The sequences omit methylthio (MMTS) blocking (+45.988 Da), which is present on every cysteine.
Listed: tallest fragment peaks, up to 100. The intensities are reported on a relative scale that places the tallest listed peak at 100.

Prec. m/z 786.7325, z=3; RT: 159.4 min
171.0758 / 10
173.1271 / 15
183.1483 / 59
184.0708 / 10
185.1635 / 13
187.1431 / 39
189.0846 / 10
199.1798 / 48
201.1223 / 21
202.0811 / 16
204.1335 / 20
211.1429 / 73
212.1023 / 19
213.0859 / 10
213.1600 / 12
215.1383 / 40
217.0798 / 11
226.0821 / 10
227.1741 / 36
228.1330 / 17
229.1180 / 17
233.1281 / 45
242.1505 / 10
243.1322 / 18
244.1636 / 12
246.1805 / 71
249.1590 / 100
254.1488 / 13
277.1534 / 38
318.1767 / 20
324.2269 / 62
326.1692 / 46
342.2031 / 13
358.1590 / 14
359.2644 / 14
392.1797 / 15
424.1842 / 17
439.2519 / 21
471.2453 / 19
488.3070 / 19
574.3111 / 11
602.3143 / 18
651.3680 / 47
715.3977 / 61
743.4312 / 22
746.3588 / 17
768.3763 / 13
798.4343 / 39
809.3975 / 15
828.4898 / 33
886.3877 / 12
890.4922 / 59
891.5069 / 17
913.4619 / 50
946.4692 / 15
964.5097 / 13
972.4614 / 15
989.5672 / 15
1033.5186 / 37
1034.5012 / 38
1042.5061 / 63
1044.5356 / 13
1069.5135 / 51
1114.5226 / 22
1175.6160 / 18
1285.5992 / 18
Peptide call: YLDPILLGTSNEEDFYEIVK 0.99
Precursor mass error: +3.3 ppm | Cleavages seen: 13 of 19 | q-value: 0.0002 | Protein: Clathrin coat assembly protein AP180A (YAP1801, P38856) | Residues: 23-42 | Taxon: Saccharomyces cerevisiae | Measured neutral mass: 2357.176 Da | Residues the ladder does not order: Y1-L2, P4-I5, G8-S10, N11-E12, V19-K20
Peak labels:
249.1590: a2
246.1805: y2
1042.5061: y8
324.2269: PIL internal
715.3977: b6
913.4619: y7
651.3680: y5
326.1692: LDP internal
798.4343: y6
277.1534: b2
828.4898: b7
439.2519: LDPI internal
488.3070: y4
602.3143: b5
1285.5992: y10
392.1797: b3
359.2644: y3
342.2031: EIV internal

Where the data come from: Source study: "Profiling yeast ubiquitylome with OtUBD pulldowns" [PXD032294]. The sample analysed here came from Saccharomyces cerevisiae. Digestion: trypsin. Analysis was carried out on Q Exactive.